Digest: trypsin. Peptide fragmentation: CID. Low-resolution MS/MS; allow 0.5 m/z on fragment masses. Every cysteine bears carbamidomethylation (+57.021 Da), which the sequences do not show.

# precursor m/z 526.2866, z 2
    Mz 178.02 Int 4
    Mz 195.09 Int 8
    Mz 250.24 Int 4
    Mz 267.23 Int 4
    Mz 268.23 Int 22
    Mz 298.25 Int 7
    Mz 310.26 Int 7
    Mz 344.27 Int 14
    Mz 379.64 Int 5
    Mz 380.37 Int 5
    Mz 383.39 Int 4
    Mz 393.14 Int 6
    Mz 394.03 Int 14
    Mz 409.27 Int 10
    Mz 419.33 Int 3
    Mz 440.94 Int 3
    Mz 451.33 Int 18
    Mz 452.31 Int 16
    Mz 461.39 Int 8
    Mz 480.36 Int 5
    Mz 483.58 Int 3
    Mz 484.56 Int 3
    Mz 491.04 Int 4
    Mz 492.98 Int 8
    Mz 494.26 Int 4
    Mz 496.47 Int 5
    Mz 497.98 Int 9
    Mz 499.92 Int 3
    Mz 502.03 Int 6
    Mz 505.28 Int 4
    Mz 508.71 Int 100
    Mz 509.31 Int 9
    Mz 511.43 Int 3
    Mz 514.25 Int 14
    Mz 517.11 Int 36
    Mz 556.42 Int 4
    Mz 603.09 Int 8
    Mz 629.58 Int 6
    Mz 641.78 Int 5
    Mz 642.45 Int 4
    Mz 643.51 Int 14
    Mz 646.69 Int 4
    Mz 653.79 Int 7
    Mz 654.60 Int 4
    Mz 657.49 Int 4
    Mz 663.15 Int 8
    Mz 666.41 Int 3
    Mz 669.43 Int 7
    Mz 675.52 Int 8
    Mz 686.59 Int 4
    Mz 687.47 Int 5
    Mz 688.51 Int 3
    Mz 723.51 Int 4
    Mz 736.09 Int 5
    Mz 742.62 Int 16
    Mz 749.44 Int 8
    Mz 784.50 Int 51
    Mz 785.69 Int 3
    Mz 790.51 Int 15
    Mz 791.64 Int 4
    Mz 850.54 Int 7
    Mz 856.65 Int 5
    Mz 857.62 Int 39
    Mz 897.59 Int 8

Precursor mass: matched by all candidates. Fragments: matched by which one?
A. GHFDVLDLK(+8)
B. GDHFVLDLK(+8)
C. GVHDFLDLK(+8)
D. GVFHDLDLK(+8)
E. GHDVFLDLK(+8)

Select E (GHDVFLDLK(+8)).

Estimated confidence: confident
Ion assignments: 784.50 [b7] | 857.62 [y7] | 517.11 [parent-H2O²⁺] | 268.23 [y2] | 742.62 [y6] | 643.51 [y5] | 409.27 [b4] | 497.98 [y8²⁺] | 195.09 [b2] | 897.59 [b8] | 310.26 [b3] | 669.43 [b6] | 496.47 [y4] | 556.42 [b5] | 383.39 [y3] | 785.69 [b7+i]